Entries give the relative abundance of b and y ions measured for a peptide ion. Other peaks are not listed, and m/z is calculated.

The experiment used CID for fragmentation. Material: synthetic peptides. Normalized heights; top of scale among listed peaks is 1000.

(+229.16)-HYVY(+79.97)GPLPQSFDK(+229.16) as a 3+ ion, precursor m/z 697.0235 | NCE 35
```text
• 376.276 → 100 y_1;
• 465.210 → 40 b_5++;
• 475.761 → 1000 y_6++;
• 491.303 → 100 y_2;
• 513.736 → 70 b_6++;
• 532.303 → 30 y_7++;
• 570.278 → 150 b_7++;
• 580.829 → 20 y_8++;
• 609.340 → 30 y_9++;
• 618.804 → 30 b_8++;
• 629.361 → 30 b_3;
• 638.371 → 110 y_3;
• 682.834 → 110 b_9++;
• 725.403 → 170 y_4;
• 726.350 → 90 b_10++;
• 730.855 → 30 y_10++;
• 853.462 → 10 y_5;
• 857.397 → 50 b_12++;
• 872.391 → 20 b_4;
• 929.412 → 30 b_5;
• 950.514 → 130 y_6;
• 1139.549 → 480 b_7;
• 1236.602 → 20 b_8
```

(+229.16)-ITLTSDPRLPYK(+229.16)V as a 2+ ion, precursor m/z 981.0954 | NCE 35
```text
• 343.254 → 20 b_1;
• 444.302 → 20 b_2;
• 551.353 → 140 y_7++;
• 557.386 → 20 b_3;
• 658.434 → 20 b_4;
• 735.460 → 30 y_4;
• 745.466 → 20 b_5;
• 848.544 → 20 y_5;
• 860.493 → 860 b_6;
• 922.556 → 10 b_12++;
• 1101.698 → 1000 y_7;
• 1618.937 → 10 y_12
```

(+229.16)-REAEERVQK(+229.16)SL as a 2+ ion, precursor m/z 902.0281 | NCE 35
```text
• 386.271 → 239 b_1;
• 515.314 → 130 b_2;
• 544.835 → 43 y_7++;
• 576.392 → 130 y_3;
• 586.351 → 152 b_3;
• 614.336 → 22 b_8++;
• 644.875 → 65 y_9++;
• 704.450 → 130 y_4;
• 709.396 → 65 y_10++;
• 715.394 → 1000 b_4;
• 792.965 → 348 b_9++;
• 803.519 → 261 y_5;
• 836.481 → 652 b_10++;
• 844.436 → 500 b_5;
• 959.620 → 609 y_6;
• 1000.537 → 65 b_6;
• 1088.662 → 978 y_7;
• 1099.606 → 43 b_7;
• 1217.705 → 43 y_8;
• 1227.664 → 65 b_8;
• 1288.742 → 304 y_9;
• 1417.785 → 217 y_10
```

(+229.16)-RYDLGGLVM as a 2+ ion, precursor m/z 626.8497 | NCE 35
```text
• 249.127 → 40 y_2;
• 386.271 → 20 b_1;
• 389.226 → 20 b_4++;
• 417.737 → 30 b_5++;
• 446.248 → 200 b_6++;
• 502.790 → 1000 b_7++;
• 552.324 → 1000 b_8++;
• 589.338 → 50 y_6;
• 664.362 → 210 b_3;
• 777.446 → 20 b_4;
• 834.467 → 20 b_5;
• 891.489 → 70 b_6;
• 1004.573 → 290 b_7;
• 1103.641 → 60 b_8
```

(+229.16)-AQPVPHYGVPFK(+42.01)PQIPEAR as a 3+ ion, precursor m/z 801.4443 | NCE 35
```text
• 246.156 → 30 y_2;
• 301.207 → 20 b_1;
• 375.199 → 20 y_3;
• 429.266 → 100 b_2;
• 430.253 → 300 b_6++;
• 472.251 → 160 y_4;
• 490.780 → 30 y_8++;
• 511.785 → 150 b_7++;
• 526.319 → 60 b_3;
• 540.295 → 510 b_8++;
• 585.336 → 40 y_5;
• 589.830 → 920 b_9++;
• 612.840 → 340 y_10++;
• 625.387 → 410 b_4;
• 638.356 → 50 b_10++;
• 662.375 → 50 y_11++;
• 690.885 → 520 y_12++;
• 711.890 → 90 b_11++;
• 713.394 → 40 y_6;
• 772.417 → 160 y_13++;
• 810.447 → 460 y_7;
• 840.946 → 30 y_14++;
• 845.469 → 30 b_13++;
• 859.499 → 150 b_6;
• 889.473 → 180 y_15++;
• 909.499 → 120 b_14++;
• 939.007 → 50 y_16++;
• 966.041 → 230 b_15++;
• 980.552 → 120 y_8;
• 987.533 → 30 y_17++;
• 1014.567 → 30 b_16++;
• 1022.562 → 110 b_7;
• 1079.583 → 130 b_8;
• 1114.607 → 40 b_18++;
• 1127.621 → 100 y_9;
• 1178.652 → 390 b_9;
• 1224.674 → 1000 y_10;
• 1323.742 → 40 y_11;
• 1380.763 → 90 y_12;
• 1422.773 → 10 b_11
```

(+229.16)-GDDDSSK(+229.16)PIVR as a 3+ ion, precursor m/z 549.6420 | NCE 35
```text
• 175.119 → 70 y_1;
• 402.219 → 110 b_2;
• 421.295 → 40 y_5++;
• 464.811 → 20 y_6++;
• 484.324 → 80 y_4;
• 508.327 → 1000 y_7++;
• 517.246 → 290 b_3;
• 565.840 → 410 y_8++;
• 582.301 → 230 b_7++;
• 623.354 → 200 y_9++;
• 630.827 → 60 b_8++;
• 632.273 → 600 b_4;
• 680.867 → 20 y_10++;
• 687.369 → 290 b_9++;
• 719.305 → 10 b_5;
• 736.904 → 290 b_10++;
• 841.582 → 30 y_5
```

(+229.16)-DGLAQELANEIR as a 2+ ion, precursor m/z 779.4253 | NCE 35
```text
• 288.203 → 90 y_2;
• 345.197 → 630 b_1;
• 402.219 → 20 b_2;
• 515.303 → 60 b_3;
• 531.289 → 10 y_4;
• 586.340 → 60 b_4;
• 602.326 → 30 y_5;
• 714.398 → 60 b_5;
• 715.410 → 150 y_6;
• 843.441 → 140 b_6;
• 844.452 → 70 y_7;
• 956.525 → 80 b_7;
• 972.511 → 30 y_8;
• 1027.562 → 60 b_8;
• 1043.548 → 60 y_9;
• 1141.605 → 30 b_9;
• 1156.632 → 20 y_10;
• 1213.654 → 1000 y_11;
• 1270.648 → 140 b_10;
• 1383.732 → 40 b_11
```